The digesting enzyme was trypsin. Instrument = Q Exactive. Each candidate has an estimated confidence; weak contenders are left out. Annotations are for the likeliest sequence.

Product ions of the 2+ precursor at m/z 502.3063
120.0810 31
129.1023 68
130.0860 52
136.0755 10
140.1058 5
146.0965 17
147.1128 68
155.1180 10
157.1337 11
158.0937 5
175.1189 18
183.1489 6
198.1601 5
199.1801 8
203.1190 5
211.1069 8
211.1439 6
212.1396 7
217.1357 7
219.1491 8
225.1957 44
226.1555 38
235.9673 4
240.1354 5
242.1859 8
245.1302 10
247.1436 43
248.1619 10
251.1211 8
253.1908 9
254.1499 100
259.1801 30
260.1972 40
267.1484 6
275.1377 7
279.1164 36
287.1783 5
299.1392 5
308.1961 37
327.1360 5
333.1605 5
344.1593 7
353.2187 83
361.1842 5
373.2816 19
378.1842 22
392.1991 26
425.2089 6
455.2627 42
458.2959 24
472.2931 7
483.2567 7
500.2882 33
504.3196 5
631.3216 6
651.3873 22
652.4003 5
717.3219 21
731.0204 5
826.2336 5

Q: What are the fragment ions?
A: 120.0810 -> Imm-F | 129.1023 -> y1-H2O | 130.0860 -> y1-NH3 | 140.1058 -> b1 | 147.1128 -> y1 | 217.1357 -> internal ML-CO | 219.1491 -> internal VF-CO | 226.1555 -> a2 | 242.1859 -> y2-H2O | 245.1302 -> internal ML | 247.1436 -> internal VF | 251.1211 -> internal FM-CO | 254.1499 -> b2 | 260.1972 -> y2 | 279.1164 -> internal FM | 353.2187 -> b3 | 361.1842 -> internal NVF | 373.2816 -> y3 | 378.1842 -> internal VFM | 392.1991 -> internal FML | 472.2931 -> a4 | 483.2567 -> b4-NH3 | 500.2882 -> b4 | 504.3196 -> y4 | 631.3216 -> b5 | 651.3873 -> y5

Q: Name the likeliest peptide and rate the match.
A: {"(+26.02)-INVFMLLK": "fairly confident, 90%"}

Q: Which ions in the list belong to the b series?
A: b1, b2, b3, b4 and b5.